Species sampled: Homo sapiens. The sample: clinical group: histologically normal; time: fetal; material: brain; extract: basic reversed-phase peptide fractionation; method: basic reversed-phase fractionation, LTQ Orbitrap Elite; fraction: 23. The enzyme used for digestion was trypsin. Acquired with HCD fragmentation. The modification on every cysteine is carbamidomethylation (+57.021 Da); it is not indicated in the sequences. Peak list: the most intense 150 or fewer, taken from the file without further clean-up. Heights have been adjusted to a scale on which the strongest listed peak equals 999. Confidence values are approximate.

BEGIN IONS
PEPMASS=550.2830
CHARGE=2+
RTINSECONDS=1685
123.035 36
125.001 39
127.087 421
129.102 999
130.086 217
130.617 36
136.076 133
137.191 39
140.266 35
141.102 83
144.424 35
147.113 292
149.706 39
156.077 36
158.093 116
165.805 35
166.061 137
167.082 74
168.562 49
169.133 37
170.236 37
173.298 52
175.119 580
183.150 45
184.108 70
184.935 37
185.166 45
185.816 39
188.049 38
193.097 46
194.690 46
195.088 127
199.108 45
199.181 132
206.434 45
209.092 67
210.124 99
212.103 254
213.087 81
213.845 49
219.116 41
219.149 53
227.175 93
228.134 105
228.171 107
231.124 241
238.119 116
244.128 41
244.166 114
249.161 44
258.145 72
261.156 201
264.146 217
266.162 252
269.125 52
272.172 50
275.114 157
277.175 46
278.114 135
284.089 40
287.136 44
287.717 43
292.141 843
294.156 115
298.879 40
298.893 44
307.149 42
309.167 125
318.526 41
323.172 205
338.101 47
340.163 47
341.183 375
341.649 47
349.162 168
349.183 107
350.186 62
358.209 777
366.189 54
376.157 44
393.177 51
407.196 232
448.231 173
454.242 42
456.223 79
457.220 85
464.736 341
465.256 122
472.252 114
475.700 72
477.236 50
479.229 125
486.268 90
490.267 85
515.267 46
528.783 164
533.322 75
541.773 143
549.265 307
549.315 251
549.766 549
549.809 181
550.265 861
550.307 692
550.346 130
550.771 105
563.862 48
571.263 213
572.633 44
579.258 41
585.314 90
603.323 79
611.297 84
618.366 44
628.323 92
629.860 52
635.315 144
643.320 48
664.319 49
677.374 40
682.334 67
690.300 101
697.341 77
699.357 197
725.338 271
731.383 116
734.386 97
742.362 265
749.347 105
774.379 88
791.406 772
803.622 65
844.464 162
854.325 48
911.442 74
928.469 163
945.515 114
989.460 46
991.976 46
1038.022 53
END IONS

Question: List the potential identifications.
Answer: (carb)-KHGVYNPNK (prob. 90%)

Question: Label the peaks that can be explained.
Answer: 147.113: y1, 261.156: y2, 358.209: y3, 472.252: y4, 635.315: y5, 734.386: y6, 791.406: y7, 928.469: y8, 464.736: y8 2+, 309.167: b2, 366.189: b3, 465.256: b4, 628.323: b5, 742.362: b6, 477.236: b8 2+, 129.102: y1-H2O, 130.086: y1-NH3, 244.128: y2-NH3, 341.183: y3-NH3, 454.242: y4-H2O, 774.379: y7-NH3, 911.442: y8-NH3, 456.223: y8-NH3 2+, 292.141: b2-NH3, 349.162: b3-NH3, 448.231: b4-NH3, 611.297: b5-NH3, 725.338: b6-NH3, 541.773: precursor-NH3 2+, 184.108: int NP-CO, 195.088: int HG, 212.103: int NP, 278.114: int YN, 294.156: int HGV, 457.220: int HGVY, 136.076: immonium Y

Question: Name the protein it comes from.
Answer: Malate dehydrogenase, mitochondrial (MDH2, P40926), residues 157 to 165.

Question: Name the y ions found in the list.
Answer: y1, y2, y3, y4, y5, y6, y7 and y8.

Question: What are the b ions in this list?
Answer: b2, b3, b4, b5, b6 and b8.